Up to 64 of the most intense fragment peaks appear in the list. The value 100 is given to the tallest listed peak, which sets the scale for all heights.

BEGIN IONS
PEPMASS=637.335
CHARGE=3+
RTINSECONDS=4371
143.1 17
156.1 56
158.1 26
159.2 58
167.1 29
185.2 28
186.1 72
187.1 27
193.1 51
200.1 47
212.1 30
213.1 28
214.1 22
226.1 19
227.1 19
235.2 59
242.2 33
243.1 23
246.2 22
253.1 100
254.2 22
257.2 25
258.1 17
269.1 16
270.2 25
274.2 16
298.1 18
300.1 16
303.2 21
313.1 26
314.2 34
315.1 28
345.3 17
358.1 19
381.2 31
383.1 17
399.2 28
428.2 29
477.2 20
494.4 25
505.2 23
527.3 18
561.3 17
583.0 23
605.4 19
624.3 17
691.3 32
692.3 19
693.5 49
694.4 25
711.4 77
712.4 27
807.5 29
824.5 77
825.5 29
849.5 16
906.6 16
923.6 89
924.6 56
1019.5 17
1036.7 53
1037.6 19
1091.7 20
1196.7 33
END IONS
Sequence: [Carbamidomethyl]-AGAGLSSLC[Carbamidomethyl]LVLSTRPHN (0.70)
Peaks accounted for: 186.1 -> b(2) | 253.1 -> y(2)-NH3 | 257.2 -> b(3) | 270.2 -> y(2) | 314.2 -> b(4) | 494.4 -> b(10)^2+ | 624.3 -> y(5) | 693.5 -> y(6)-H2O | 711.4 -> y(6) | 712.4 -> y(6) M+1 | 807.5 -> y(7)-NH3 | 824.5 -> y(7) | 825.5 -> y(7) M+1 | 906.6 -> y(8)-NH3 | 923.6 -> y(8) | 924.6 -> y(8) M+1 | 1036.7 -> y(9) | 1037.6 -> y(9) M+1 | 1196.7 -> y(10)

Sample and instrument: The sample was digested using trypsin. Fragmentation was done with HCD. Expect fragment mass errors of up to 0.5 m/z.